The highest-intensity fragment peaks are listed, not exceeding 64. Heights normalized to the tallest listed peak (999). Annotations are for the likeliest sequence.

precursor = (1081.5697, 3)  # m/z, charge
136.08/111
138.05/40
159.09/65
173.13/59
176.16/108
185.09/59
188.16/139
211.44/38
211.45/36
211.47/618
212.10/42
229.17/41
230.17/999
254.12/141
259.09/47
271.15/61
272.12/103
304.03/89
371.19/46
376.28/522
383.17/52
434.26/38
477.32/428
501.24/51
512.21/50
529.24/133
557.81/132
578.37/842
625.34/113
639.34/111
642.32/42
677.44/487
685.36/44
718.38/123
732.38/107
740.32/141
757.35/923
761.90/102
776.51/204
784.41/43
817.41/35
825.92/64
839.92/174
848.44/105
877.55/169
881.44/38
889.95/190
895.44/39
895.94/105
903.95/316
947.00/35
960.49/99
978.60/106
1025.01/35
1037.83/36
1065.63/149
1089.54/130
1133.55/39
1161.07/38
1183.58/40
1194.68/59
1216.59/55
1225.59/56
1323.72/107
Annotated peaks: 136.08 immonium Y; 159.09 immonium W; 230.17 tag ion; 254.12 b2-17; 259.09 EE internal; 271.15 b2; 371.19 QIE internal; 376.28 y1; 383.17 b3-17; 477.32 y2; 501.24 a4; 512.21 b4-17; 529.24 b4; 557.81 b7^2+; 578.37 y3; 639.34 b8^2+; 642.32 b5; 677.44 y4; 732.38 b9^2+; 740.32 b6-17; 757.35 b6; 776.51 y5; 839.92 b11^2+; 877.55 y6; 895.44 b12-17^2+; 903.95 b12^2+; 960.49 b13^2+; 978.60 y7; 1025.01 b14^2+; 1065.63 y8; 1089.54 b15^2+; 1183.58 b17^2+; 1194.68 y9; 1225.59 b18-17^2+; 1323.72 y10
Sequence: NREELDK[+229.1629]YWSQQIEESTTVVTTK[+229.1629] (confident)
PTMs: a TMT 6/10/11-plex tag on K7 and a TMT 6/10/11-plex tag on K23 | Elemental formula: C136[13C]8H230N34[15N]2O48 | Calculated monoisotopic mass: 3241.6872 Da | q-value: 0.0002 | Organism: Mus musculus

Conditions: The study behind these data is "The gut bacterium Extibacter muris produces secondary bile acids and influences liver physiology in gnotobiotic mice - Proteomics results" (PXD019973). Material from Mus musculus was analysed. Conditions of this sample: material: liver. The protease used was trypsin. Measurements were performed with Q Exactive HF as the instrument.